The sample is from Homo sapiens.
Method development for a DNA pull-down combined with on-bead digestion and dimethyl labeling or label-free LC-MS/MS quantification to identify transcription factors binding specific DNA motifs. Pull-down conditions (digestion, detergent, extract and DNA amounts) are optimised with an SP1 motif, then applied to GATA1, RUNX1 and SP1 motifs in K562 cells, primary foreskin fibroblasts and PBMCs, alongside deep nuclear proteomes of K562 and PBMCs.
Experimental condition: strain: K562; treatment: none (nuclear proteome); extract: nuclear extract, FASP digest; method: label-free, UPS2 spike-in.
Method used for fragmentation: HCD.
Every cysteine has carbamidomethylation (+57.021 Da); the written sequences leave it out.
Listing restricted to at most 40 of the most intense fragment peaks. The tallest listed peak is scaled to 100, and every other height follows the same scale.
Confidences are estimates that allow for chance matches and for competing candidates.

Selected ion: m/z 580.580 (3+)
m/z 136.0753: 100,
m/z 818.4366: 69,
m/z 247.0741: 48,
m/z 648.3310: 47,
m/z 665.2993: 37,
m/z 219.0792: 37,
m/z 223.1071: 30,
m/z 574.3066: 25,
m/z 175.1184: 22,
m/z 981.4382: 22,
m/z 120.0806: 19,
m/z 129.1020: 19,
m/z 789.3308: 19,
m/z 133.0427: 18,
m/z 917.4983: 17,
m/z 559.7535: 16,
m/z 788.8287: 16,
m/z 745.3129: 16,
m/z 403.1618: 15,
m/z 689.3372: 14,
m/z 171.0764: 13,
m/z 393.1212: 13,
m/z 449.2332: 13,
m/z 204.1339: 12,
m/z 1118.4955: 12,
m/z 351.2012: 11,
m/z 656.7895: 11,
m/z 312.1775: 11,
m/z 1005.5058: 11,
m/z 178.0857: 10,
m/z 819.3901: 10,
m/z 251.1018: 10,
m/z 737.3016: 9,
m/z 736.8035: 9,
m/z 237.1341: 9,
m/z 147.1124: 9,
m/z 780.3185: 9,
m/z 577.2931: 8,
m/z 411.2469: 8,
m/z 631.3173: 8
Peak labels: 175.1184 is y1 | 312.1775 is y2 | 411.2469 is y3 | 574.3066 is y4 | 689.3372 is y5 | 981.4382 is y7 | 1118.4955 is y8 | 559.7535 is y8 2+ | 665.2993 is y10 2+ | 745.3129 is y11 2+ | 788.8287 is y12 2+ | 251.1018 is b2 | 656.7895 is y10-NH3 2+ | 736.8035 is y11-NH3 2+ | 780.3185 is y12-NH3 2+ | 393.1212 is b3-H2O | 223.1071 is a2 | 237.1341 is int(VH) | 133.0427 is immonium C(cam) | 136.0753 is immonium Y | 737.3016 is y11-NH3 2+ isotope | 789.3308 is y12 2+ isotope
Best hit: YSCPNHYEDYVHR, confident, 99%
Molecular formula: C76H102N22O24S | Intensity explained: 54% | Cleavages seen: 10 of 12 | Source protein: Probable ATP-dependent RNA helicase DDX46 (DDX46, Q7L014) | Neutral mass: 1738.718 Da